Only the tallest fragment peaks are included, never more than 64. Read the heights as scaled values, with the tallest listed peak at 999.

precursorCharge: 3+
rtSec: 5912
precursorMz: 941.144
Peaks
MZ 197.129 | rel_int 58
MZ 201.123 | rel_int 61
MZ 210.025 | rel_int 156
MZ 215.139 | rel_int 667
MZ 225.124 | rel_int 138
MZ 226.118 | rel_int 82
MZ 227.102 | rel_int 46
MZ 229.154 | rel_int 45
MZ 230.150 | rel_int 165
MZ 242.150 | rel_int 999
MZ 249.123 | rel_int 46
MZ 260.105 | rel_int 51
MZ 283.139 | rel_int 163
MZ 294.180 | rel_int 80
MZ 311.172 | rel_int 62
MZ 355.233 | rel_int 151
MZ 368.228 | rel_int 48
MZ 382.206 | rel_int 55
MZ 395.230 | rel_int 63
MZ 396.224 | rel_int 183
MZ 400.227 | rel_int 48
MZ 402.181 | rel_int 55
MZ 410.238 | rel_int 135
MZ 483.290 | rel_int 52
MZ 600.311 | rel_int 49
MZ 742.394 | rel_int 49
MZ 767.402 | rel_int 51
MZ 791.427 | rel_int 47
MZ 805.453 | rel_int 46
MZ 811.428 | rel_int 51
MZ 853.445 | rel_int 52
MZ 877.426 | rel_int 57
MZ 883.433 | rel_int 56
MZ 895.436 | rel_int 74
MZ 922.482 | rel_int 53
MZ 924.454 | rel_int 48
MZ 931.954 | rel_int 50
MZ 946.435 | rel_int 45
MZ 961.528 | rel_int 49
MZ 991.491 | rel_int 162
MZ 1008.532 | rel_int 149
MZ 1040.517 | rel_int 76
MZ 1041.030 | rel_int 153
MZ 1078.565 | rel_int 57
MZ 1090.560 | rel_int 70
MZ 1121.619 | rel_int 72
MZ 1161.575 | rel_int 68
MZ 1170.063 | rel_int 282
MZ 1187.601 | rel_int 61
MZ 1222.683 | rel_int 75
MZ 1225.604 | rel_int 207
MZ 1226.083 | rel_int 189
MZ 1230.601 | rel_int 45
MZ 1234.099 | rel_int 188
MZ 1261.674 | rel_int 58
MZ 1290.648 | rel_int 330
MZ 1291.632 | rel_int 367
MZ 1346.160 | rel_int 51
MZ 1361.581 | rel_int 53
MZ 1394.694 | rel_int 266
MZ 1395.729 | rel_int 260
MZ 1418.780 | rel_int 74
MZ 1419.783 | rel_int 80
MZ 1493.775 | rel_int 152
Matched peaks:
y2 294.180
y3 395.230
y7 895.436
y8 1008.532
y9 1121.619
y12 1394.694
y13 1493.775
y14^2+ 811.428
y18^2+ 1040.517
y20^2+ 1170.063
y21^2+ 1234.099
y22^2+ 1290.648
b2 242.150
b3 355.233
b4 483.290
b6 742.394
y7-H2O 877.426
y8-NH3 991.491
y20-NH3^2+ 1161.575
y21-NH3^2+ 1225.604
y23-NH3^2+ 1346.160
b2-NH3 225.124
internal IT-H2O 197.129
internal IT 215.139
internal TK 230.150
internal C[Carbamidomethyl]V 260.105
internal IQC[Carbamidomethyl] 402.181
Best match: LQIQC[Carbamidomethyl]VVEDDKVGTDLLEEEITKF 99%
Molecular formula: C123H201N29O44S; Calculated monoisotopic mass: 2820.4103 Da; Explained intensity: 59%; Bond coverage: 12 of 23; Source protein: Elongation factor 1-delta (EEF1D, P29692); Protein positions: 243-266; Observed mass: 2820.410 Da; Residues whose order the peaks leave open: L1-Q2, C5-V6, V7-D10, G13-D15, E18-I21, K23-F24

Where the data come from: This sample is of Homo sapiens origin. Precursor fragmentation: HCD.